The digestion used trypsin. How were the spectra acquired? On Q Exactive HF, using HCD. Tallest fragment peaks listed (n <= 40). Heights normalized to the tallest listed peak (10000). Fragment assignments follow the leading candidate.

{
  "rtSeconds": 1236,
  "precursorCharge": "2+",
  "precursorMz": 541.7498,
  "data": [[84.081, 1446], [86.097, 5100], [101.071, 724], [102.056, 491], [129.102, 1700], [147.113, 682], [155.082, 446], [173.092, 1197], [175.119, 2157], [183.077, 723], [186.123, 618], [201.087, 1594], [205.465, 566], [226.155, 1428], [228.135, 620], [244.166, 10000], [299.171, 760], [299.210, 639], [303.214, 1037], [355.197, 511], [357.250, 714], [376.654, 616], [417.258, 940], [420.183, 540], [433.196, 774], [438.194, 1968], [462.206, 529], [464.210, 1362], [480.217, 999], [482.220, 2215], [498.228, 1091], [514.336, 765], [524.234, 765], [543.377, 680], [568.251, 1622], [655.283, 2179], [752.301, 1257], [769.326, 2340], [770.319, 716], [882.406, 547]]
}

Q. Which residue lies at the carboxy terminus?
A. Arginine, written R.

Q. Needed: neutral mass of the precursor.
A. 1081.485 Da, found by subtracting 1.00728 from the m/z and multiplying the difference by 2.

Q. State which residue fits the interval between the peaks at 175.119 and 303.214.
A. Here the gap is 128.095, a match for lysine (K) with its residue mass of 128.095.

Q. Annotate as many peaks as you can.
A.
175.12  y1+ +R
303.21  y2+ +K
417.26  y3+ +N
568.25  y4+ +C(triox)
655.28  y5+ +S
769.33  y6+ +N
882.41  y7+ +L
201.09  b2+ +EA
752.30  y6-NH3+
376.65  y6-NH3++
433.20  y7-NH3++
183.08  b2-H2O+
102.06  a1+
173.09  a2+
228.14  int LN
299.17  int ALN
84.08  K-NH3 immonium
86.10  L/I immonium

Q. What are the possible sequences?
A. EALNSC(triox)NKR (strong, 90%)

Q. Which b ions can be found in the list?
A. b2.

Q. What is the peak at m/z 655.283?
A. The peak at m/z 655.283 comes from y5+, that is, the last 5 residues (SCNKR), charge 1+.